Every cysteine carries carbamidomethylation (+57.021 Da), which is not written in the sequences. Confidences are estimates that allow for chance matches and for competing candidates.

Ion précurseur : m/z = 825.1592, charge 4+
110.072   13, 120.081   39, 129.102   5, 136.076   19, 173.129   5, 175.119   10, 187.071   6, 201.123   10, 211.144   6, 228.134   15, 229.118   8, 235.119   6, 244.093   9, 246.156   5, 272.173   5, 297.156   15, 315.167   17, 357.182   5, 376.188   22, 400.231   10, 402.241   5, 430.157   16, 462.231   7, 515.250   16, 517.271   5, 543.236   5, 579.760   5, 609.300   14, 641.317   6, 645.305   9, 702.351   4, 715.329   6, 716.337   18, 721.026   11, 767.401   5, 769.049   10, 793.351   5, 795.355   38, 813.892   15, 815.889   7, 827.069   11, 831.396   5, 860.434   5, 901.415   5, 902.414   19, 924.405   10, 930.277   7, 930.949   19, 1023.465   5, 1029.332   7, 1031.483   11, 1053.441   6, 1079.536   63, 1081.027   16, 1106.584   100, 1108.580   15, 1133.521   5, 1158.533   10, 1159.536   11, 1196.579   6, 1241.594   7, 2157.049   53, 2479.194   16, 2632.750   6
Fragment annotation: 175.119 (y1), 402.241 (y3), 517.271 (y4), 702.351 (y6), 831.396 (y7), 813.892 (y14++), 930.949 (y16++), 1079.536 (y19++), 769.049 (y20+++), 1196.579 (y21++), 2479.194 (y22), 827.069 (y22+++), 228.134 (b2), 315.167 (b3), 297.156 (b3-H2O), 430.157 (internal-ENAD), 110.072 (immonium H), 120.081 (immonium F), 136.076 (immonium Y)
Best match: LNSIEYVSSFPLSPHPEVYGLHENADINR [0.90]
Mods: none
Monoisotopic mass: 3296.6102 Da
Share of listed intensity explained: 35%
Cleavages seen: 13 of 28
Organism: Drosophila melanogaster
Precursor neutral mass: 3296.608 Da

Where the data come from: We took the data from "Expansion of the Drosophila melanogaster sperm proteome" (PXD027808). Derived from Drosophila melanogaster. Recorded for this sample: strain: w1118; material: sperm from seminal vesicles; time: 7 days old; medium: cornmeal medium. Peptides were generated by digestion with trypsin. Spectrometer: Q Exactive.